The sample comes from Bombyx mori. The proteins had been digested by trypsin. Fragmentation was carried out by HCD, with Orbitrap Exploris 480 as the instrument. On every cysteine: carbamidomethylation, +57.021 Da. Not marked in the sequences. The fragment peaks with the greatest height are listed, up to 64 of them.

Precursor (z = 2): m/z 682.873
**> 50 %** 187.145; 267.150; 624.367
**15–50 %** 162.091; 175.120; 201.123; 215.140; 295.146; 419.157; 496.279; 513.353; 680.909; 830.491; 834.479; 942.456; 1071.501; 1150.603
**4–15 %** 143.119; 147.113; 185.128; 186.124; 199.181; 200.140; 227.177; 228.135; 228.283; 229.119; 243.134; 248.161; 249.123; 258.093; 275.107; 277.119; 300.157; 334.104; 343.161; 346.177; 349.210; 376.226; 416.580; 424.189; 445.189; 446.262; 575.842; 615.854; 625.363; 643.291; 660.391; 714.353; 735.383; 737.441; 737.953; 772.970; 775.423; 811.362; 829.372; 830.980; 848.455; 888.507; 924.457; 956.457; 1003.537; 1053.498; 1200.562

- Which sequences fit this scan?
  TIFDIDTIDLAK, confident

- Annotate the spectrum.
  {"147.113": "y1", "187.145": "a2", "200.140": "y2-H2O", "201.123": "y2-NH3", "215.140": "b2", "300.157": "DLA internal", "446.262": "y4", "660.391": "y6", "775.423": "y7", "888.507": "y8", "1003.537": "y9", "1150.603": "y10"}

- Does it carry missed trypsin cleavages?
  No missed sites.

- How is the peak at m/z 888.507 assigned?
  The ion observed at m/z 888.507 is y8. It represents the last 8 residues (IDTIDLAK), charge 1+.

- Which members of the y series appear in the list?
  y1, y4, y6, y7, y8, y9 and y10.

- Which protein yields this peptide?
  ATP-dependent RNA helicase (A0A8R1WJK8), residues 541 to 552.